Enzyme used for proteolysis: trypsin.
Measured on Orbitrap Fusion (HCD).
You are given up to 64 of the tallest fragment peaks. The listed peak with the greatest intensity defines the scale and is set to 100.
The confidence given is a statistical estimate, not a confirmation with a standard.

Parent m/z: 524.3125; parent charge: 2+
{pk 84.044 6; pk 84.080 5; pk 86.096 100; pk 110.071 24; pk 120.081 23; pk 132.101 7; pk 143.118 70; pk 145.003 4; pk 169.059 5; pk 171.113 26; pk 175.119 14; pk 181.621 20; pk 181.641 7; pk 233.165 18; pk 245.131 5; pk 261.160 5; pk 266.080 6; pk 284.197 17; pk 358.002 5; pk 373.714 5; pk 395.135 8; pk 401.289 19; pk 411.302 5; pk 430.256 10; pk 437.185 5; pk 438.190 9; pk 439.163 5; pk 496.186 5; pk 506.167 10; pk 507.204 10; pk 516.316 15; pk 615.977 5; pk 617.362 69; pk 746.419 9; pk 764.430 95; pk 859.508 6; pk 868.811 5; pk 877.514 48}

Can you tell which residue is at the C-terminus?
Arginine (R).

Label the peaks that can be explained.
{"86.10": "L/I immonium", "764.43": "y6", "143.12": "a2", "617.36": "y5", "877.51": "y7", "171.11": "b2", "120.08": "F immonium", "401.29": "y3", "233.17": "int LF-CO", "284.20": "b3", "516.32": "y4", "175.12": "y1", "430.26": "y7-H2O²⁺", "746.42": "y6-H2O", "859.51": "y7-H2O", "261.16": "int LF", "373.71": "y6-H2O²⁺"}

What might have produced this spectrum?
- GILFTDLLR | 99%

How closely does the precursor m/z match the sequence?
The m/z calculates to 524.3135, so the error is -1.9 ppm.

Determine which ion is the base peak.
m/z 86.096 = L/I immonium; the immonium ion of leucine or isoleucine.

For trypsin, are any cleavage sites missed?
Zero missed sites.